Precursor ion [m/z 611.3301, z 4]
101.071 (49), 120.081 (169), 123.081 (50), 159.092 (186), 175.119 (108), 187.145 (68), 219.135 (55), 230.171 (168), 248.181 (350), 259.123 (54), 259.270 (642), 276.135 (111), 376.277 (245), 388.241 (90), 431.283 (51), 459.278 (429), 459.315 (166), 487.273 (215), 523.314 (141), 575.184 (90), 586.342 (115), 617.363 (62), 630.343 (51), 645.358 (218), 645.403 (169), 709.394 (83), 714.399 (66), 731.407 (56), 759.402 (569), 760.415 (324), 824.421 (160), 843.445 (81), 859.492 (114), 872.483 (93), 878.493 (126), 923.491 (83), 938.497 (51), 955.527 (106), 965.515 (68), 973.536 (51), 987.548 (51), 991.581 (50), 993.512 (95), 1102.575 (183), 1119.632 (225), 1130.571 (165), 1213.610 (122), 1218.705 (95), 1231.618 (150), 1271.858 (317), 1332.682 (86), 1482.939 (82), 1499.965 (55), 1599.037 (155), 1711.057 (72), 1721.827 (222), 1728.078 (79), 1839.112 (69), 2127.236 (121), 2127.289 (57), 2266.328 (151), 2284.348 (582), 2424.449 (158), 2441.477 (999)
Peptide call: [TMT6plex]-SAAWNITLSAFQVDWM[Oxidation]K[TMT6plex]
Conf.: confident
Not ruled out: none found
Chemical formula: C107[13C]8H174N24[15N]2O30S
Monoisotopic mass: 2441.2819 Da
Precursor error: +3.8 ppm
Organism: Bacillus subtilis
Neutral mass: 2441.291 Da
Residues whose order the peaks leave open: S1-A2, L8-Q12
Matched peaks: immonium Q (101.071); immonium F (120.081); immonium W (159.092); whole tag (230.171); y_1 (376.277); b_2 (388.241); a_3 (431.283); b_3 (459.278); y_2-CH4SO (459.315); y_2 (523.314); a_4 (617.363); b_4 (645.358); y_3 (709.394); a_5 (731.407); b_5 (759.402); y_4 (824.421); y_5-CH4SO (859.492); b_6 (872.483); y_5 (923.491); b_7-H2O (955.527); b_7 (973.536); y_6-CH4SO (987.548)

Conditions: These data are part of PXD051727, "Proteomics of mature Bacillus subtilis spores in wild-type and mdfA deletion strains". The sample derives from Bacillus subtilis PY79. Experimental condition: strain: PY79; material: mature spores; extract: high pH reversed-phase peptide fraction; fraction: 8. The enzyme used for digestion was trypsin. Measurements were performed with Orbitrap Fusion as the instrument.